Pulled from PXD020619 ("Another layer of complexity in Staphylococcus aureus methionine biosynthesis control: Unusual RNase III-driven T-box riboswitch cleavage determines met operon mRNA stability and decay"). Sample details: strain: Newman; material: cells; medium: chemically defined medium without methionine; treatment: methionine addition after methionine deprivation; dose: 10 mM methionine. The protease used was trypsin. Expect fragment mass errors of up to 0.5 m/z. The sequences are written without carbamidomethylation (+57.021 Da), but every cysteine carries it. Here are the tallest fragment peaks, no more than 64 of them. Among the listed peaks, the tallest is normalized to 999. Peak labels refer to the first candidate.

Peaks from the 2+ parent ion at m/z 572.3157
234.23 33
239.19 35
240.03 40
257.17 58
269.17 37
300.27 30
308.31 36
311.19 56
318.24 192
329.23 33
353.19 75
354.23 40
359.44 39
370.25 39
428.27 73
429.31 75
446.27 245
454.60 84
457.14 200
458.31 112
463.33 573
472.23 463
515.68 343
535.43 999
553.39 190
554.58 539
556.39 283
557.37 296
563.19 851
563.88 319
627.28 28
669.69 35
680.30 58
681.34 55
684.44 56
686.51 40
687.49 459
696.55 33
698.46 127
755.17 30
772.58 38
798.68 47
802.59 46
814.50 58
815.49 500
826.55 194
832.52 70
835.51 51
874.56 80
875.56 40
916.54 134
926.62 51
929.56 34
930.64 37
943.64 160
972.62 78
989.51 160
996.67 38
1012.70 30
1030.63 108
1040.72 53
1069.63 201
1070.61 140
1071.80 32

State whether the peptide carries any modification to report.
Yes, the following: a heavy SILAC label on K9.

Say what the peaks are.
300.27 y2-H2O
311.19 b3-H2O
318.24 y2
329.23 b3
428.27 y3-H2O
446.27 y3
472.23 y7++
515.68 y8++
553.39 b5-NH3
556.39 y4-H2O
557.37 y4-NH3
563.19 p-H2O++
687.49 y5
698.46 b6
815.49 y6
826.55 b7
926.62 y7-NH3
943.64 y7
972.62 b8-NH3
989.51 b8
1030.63 y8

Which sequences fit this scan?
LSQQIQQYK(+8) (prob. 99%)

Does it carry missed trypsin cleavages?
No missed cleavages.

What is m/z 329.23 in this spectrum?
The ion observed at m/z 329.23 is b3. It represents the first 3 residues (LSQ), charge 1+.

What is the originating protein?
Chromosome partition protein Smc (smc, A0A0H3K892), residues 266 to 274.